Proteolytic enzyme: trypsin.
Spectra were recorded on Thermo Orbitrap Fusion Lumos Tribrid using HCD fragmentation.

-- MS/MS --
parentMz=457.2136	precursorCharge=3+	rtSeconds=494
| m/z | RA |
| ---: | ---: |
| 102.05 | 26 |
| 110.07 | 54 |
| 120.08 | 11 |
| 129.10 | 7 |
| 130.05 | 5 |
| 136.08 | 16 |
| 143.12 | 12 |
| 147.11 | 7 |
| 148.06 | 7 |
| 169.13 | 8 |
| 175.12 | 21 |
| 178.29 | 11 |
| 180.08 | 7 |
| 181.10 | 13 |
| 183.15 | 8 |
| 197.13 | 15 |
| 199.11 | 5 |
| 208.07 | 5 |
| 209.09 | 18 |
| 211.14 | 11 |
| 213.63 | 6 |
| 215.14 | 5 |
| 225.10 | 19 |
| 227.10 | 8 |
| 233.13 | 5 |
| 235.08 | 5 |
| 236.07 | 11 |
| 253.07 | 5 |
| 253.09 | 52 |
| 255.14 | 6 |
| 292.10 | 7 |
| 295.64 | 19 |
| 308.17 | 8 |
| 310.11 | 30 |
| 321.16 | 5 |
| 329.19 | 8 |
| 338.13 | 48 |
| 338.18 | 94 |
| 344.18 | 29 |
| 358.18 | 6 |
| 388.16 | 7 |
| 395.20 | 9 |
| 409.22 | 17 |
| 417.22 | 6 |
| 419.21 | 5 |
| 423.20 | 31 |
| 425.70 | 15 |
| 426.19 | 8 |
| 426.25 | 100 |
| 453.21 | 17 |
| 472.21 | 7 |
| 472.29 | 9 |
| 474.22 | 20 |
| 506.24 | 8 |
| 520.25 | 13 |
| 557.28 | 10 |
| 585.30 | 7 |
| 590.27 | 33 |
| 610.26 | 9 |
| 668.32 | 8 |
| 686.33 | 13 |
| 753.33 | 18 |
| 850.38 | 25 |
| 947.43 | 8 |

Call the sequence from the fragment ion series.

The precursor ion (m/z 457.2136, charge 3+) has a neutral mass of 1368.619 Da.

y ladder, starting at 19.018 for water plus a proton, read from the C-terminus:
y1 175.12: +156.10 = R
y2 338.18: +163.06 = Y
y3 453.21: +115.03 = D
y4 590.27: +137.06 = H
y5 753.33: +163.06 = Y
y6 850.38: +97.05 = P
y7 947.43: +97.05 = P
Last y ion to whole peptide (MH+): 422.20 = a stretch of undetermined residues

b series, N-terminal end first, starting from the mass of a proton (1.007):
b2 253.09: +252.08 = a gap that could be D + H
b3 310.11: +57.02 = G
b4 423.20: +113.09 = L/I
b5 520.25: +97.05 = P

What the steps support is [252.08 Da]GLPPYHDYR; they leave the rest open. I and L are not distinguished.

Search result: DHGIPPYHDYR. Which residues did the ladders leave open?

- DH: calculated 252.086, observed 252.08
Its calculated mass is 1368.621 Da, and the precursor gives 1368.619.

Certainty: 99%
Annotated peaks:
mz,ion
110.07,Imm-H
136.08,Imm-Y
175.12,y1
183.15,int(IP-CO)
211.14,int(IP)
225.10,a2
235.08,b2-H2O
253.09,b2
292.10,b3-H2O
295.64,y4^2
308.17,int(HGI)
310.11,b3
321.16,y2-NH3
338.18,y2
358.18,int(PPY)
395.20,a4
423.20,b4
425.70,y6^2
453.21,y3
474.22,y7^2
520.25,b5
590.27,y4
610.26,int(PPYHD)
753.33,y5
850.38,y6
947.43,y7
Another precursor seems to contribute: EPEMPGPR/2 at m/z 456.71, with b2 227.10, y3 329.19, y4 426.25, y5 557.28, y6 686.33